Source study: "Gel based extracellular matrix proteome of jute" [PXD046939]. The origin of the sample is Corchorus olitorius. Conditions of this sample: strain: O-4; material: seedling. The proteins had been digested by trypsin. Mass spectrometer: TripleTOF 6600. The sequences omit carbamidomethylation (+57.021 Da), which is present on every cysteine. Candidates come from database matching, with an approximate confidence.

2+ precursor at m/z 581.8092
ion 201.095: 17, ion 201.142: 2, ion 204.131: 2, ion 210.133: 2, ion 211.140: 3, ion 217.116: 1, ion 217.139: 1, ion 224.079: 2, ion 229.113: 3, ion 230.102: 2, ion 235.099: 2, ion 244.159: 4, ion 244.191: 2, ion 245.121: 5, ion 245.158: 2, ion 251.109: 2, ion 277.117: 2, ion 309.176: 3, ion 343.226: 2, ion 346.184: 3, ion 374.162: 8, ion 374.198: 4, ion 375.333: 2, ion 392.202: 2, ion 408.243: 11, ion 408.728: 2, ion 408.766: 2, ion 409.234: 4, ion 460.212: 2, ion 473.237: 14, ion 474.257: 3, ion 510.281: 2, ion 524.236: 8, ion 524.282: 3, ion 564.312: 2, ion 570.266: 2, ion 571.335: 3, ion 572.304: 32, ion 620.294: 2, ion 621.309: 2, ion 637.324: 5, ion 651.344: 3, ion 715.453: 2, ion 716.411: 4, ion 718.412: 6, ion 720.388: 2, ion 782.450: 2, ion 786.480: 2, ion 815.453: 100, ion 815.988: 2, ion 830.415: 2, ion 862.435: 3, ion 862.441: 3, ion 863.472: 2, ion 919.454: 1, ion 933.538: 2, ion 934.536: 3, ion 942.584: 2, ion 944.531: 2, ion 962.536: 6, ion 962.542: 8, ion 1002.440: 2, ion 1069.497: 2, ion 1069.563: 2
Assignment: AEFPFEVVPK, probability 0.99
Modifications: none
Formula: C57H83N11O15
Monoisotopic mass: 1161.6070 Da
Cleavages seen: 6 of 9
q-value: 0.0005
From protein: Acyl-CoA oxidase/dehydrogenase, type 1 (COLO4_14514, A0A1R3JRV8)
Residues: 86-95
Species: Corchorus olitorius
Precursor neutral mass: 1161.604 Da
Labelled peaks: {"244.16": "y2 +PK", "343.23": "y3 +V", "571.34": "y5 +EV", "718.41": "y6 +F", "815.45": "y7 +P", "408.24": "y7++", "962.54": "y8 +F", "201.10": "b2 +AE", "919.45": "b8", "944.53": "y8-H2O", "277.12": "internal-EF", "392.20": "internal-FPF", "473.24": "internal-PFEV", "572.30": "internal-PFEVV"}